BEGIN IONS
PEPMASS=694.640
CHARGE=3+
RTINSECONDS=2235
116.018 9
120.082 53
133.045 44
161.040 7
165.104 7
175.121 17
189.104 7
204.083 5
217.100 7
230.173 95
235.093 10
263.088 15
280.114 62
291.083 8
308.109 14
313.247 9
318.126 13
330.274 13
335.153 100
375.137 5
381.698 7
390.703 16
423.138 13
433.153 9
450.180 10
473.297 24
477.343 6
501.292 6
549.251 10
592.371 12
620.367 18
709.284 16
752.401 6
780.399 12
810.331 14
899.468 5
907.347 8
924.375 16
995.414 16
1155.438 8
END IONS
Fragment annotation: [(175.121, "y1 +R"), (335.153, "y2 +C[Carbamidomethyl]"), (450.180, "y3 +D"), (549.251, "y4 +V"), (709.284, "y5 +C[Carbamidomethyl]"), (810.331, "y6 +T"), (924.375, "y7 +N"), (995.414, "y8 +A"), (1155.438, "y9 +C[Carbamidomethyl]"), (308.109, "b2 +C[Carbamidomethyl]F"), (423.138, "b3 +D"), (780.399, "b4 +K[TMT6plex]"), (390.703, "b4²⁺"), (318.126, "y2-NH3"), (433.153, "y3-NH3"), (907.347, "y7-NH3"), (381.698, "b4-H2O²⁺"), (133.045, "a1"), (280.114, "a2"), (752.401, "a4"), (375.137, "internal-C[Carbamidomethyl]VD"), (473.297, "internal-DK[TMT6plex]"), (620.367, "internal-FDK[TMT6plex]"), (120.082, "imm F"), (230.173, "whole tag")]
Top hit: C[Carbamidomethyl]FDK[TMT6plex]FC[Carbamidomethyl]ANTC[Carbamidomethyl]VDC[Carbamidomethyl]R, 99%
PTMs: carbamidomethylation on C1, a TMT 6/10/11-plex tag on K4, carbamidomethylation on C6, carbamidomethylation on C10 and carbamidomethylation on C13
Chemical formula: C82[13C]4H133N24[15N]O27S4
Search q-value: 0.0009
From protein: Four and a half LIM domains protein 1 (Fhl1, P97447)
Residues the ladder does not order: C1-F2

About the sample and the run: Topical application of a cactus (Notocactus ottonis) cell extract, minoxidil (positive control) or vehicle was tested for hair growth in mice. Back skin was sampled at 1, 2 and 3 weeks for TMT-based proteomics. Sample details: organism: Mus musculus; material: skin; treatment: vehicle (propylene glycol, ethanol, water); time: 1 week; fraction: 4. The proteins were cleaved with trypsin. Data were collected with HCD fragmentation on Q Exactive.